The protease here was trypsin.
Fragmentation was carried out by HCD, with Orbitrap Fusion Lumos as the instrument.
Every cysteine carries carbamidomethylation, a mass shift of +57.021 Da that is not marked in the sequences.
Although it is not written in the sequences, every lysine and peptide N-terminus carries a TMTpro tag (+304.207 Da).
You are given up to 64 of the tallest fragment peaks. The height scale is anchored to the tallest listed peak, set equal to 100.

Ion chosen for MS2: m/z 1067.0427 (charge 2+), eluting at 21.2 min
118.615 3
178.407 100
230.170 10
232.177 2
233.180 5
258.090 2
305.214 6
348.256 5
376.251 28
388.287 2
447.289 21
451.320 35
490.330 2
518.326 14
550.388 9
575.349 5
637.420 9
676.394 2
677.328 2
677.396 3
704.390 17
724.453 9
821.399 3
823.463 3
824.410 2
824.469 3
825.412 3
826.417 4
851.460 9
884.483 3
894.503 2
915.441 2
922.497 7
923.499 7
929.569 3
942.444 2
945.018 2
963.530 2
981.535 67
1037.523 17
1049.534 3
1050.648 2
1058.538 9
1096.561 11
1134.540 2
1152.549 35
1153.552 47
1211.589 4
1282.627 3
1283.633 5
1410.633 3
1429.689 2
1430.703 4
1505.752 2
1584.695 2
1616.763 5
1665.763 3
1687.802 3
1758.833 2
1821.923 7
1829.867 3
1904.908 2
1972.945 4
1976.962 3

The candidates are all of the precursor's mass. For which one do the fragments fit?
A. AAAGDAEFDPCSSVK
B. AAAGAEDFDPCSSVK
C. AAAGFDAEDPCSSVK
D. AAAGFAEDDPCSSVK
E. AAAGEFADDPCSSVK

Choose E, AAAGEFADDPCSSVK.

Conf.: near certain
Fragment annotation:
int PC	258.090
tag ion	305.214
a1	348.256
b1	376.251
b2	447.289
y1	451.320
a3	490.330
b3	518.326
y2	550.388
b4	575.349
y3	637.420
a5	676.394
b5	704.390
y4	724.453
a6	823.463
b6	851.460
y5	884.483
a7	894.503
b7	922.497
b7+i	923.499
y6-H2O	963.530
y6	981.535
b8	1037.523
parent-NH3^2	1058.538
y7	1096.561
b9-H2O	1134.540
b9	1152.549
b9+i	1153.552
y8	1211.589
y9	1282.627
y9+i	1283.633
y10	1429.689